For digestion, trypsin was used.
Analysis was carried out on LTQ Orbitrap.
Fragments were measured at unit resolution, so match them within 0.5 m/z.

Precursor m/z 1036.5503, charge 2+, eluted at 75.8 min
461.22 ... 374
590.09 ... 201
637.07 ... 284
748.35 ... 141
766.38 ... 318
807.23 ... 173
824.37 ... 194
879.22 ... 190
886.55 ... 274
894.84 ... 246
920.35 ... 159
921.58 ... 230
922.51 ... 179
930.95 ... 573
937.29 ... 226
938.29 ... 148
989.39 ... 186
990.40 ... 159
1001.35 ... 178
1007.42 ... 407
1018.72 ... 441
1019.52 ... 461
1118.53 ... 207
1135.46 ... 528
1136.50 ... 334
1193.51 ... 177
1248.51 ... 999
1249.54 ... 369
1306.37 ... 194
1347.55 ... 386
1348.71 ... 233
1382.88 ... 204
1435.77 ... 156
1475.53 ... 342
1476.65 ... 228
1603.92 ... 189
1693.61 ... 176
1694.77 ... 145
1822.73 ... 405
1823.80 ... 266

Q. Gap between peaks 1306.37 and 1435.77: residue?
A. Delta = 129.40; match: glutamate (E) (residue mass 129.04).

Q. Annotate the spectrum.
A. 637.07 -> y5, 766.38 -> y6 +E, 879.22 -> y7 +L, 1007.42 -> y8 +Q, 1135.46 -> y9 +Q, 1248.51 -> y10 +L, 1347.55 -> y11 +V, 1475.53 -> y12 +Q, 1603.92 -> y13 +Q, 894.84 -> y15^2+ +GQ, 930.95 -> y16^2+ +A, 824.37 -> b8, 937.29 -> b9 +L, 1193.51 -> b11 +QQ, 1306.37 -> b12 +L, 1435.77 -> b13 +E, 1693.61 -> b15 +EE, 1822.73 -> b16 +E, 989.39 -> y8-H2O, 921.58 -> y16-H2O^2+, 807.23 -> b8-NH3, 920.35 -> b9-NH3, 938.29 -> b9 isotope, 1136.50 -> y9 isotope, 1249.54 -> y10 isotope, 1348.71 -> y11 isotope, 1476.65 -> y12 isotope, 1694.77 -> b15 isotope, 1823.80 -> b16 isotope

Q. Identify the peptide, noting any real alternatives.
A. {"LVAGQQQVLQQLEEEEPK(+6.02)": 0.99}

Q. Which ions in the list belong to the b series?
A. b8, b9, b11, b12, b13, b15 and b16.